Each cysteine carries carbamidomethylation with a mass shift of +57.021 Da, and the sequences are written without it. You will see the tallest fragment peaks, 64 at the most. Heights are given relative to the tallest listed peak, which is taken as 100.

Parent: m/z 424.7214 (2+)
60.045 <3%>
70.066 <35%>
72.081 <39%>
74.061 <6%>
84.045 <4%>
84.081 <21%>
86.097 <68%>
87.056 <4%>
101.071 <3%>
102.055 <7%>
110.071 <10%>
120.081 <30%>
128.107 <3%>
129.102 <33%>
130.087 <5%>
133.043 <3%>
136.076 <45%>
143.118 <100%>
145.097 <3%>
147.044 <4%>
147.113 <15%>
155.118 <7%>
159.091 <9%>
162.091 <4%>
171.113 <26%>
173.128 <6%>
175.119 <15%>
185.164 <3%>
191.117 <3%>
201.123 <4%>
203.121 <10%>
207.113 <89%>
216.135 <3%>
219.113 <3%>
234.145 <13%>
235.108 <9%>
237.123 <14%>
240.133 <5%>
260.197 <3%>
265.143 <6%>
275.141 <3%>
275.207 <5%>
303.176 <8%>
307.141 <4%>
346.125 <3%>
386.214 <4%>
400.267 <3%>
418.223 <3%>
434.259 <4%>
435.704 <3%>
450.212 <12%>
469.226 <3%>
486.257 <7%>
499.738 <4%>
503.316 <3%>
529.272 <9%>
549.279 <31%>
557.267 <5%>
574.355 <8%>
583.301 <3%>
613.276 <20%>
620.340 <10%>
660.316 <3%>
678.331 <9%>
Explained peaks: y1 +K 147.113; y2 +S 234.145; y4 +TV 434.259; y6 +ED 678.331; b2 +GL 171.113; y1-H2O 129.102; y1-NH3 130.087; y2-H2O 216.135; y6-H2O 660.316; a2 143.118; internal-EDT 346.125; immonium S 60.045; immonium V 72.081; immonium T 74.061; immonium E-H2O 84.045; immonium K-NH3 84.081; immonium L/I 86.097; immonium E 102.055
Putative peptide: GLEDTVSK 99%
Modifications: none
Elemental formula: C35H61N9O15
Theoretical neutral mass: 847.4287 Da
Precursor error: -0.5 ppm
Explained intensity: 43%
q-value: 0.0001
Order not fixed by the main ion series: G1-L2, E3-D4, T5-V6

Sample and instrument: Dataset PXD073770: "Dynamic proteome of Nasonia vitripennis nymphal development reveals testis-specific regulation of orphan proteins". The biological source of the sample is Nasonia vitripennis. Protease used: trypsin. Acquisition instrument: Q Exactive HF.